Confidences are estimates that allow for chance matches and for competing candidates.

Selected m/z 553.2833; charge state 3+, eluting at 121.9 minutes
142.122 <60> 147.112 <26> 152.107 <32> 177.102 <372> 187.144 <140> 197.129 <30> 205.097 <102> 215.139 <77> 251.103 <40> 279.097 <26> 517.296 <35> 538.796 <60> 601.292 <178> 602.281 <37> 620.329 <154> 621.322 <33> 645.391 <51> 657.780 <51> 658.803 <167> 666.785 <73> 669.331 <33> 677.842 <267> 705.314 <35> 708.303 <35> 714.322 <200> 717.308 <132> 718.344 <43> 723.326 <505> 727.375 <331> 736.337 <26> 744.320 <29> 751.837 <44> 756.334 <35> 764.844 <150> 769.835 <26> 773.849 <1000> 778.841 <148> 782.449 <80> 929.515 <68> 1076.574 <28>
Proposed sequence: GFVDYFFHKLQEK
Confidence: secure, 99%
Modified residues: none; Formula: C81H112N18O20; Calculated monoisotopic mass: 1656.8300 Da; Precursor neutral mass: 1656.828 Da
Ion assignments:
  177.102 a2
  727.375 y11 2+
  677.842 y10 2+
  620.329 y9 2+
  205.097 b2
  782.449 y6
  929.515 y7
  538.796 y8 2+
  645.391 y5
  517.296 y4
  669.331 y10-NH3 2+
  147.112 y1

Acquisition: Sample details: material: cell lysate; treatment: vehicle (DMSO); time: 4 h. Digested with trypsin. Instrument of acquisition: Orbitrap Fusion.